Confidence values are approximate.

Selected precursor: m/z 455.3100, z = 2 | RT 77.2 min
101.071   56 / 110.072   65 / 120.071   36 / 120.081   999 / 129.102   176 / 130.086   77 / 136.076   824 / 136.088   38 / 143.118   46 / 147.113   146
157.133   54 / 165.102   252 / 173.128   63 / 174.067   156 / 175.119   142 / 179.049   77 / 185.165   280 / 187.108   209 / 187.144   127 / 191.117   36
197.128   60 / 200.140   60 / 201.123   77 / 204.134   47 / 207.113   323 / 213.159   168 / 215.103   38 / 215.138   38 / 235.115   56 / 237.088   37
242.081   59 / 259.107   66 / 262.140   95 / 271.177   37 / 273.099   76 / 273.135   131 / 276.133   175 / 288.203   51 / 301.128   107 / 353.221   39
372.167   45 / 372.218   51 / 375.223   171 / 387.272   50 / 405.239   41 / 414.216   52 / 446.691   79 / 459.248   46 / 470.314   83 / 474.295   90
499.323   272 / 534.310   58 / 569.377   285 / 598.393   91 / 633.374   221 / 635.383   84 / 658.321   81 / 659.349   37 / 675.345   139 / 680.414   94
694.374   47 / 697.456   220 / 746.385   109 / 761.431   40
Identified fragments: a2 185.165, y5 499.323, y7 697.456, y1-H2O 129.102, b2 213.159, y1 147.113, y6 598.393, y1-NH3 130.086
Likeliest peptide: VLVVPVGVK (high)
Elemental formula: C44H80N10O10; Intensity explained: 18%; Bonds covered: 4 of 8; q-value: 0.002; Neutral mass: 908.605 Da; Peptide ends: one end was not made by the enzyme

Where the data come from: Digestion protease: trypsin. Precursors were fragmented using HCD.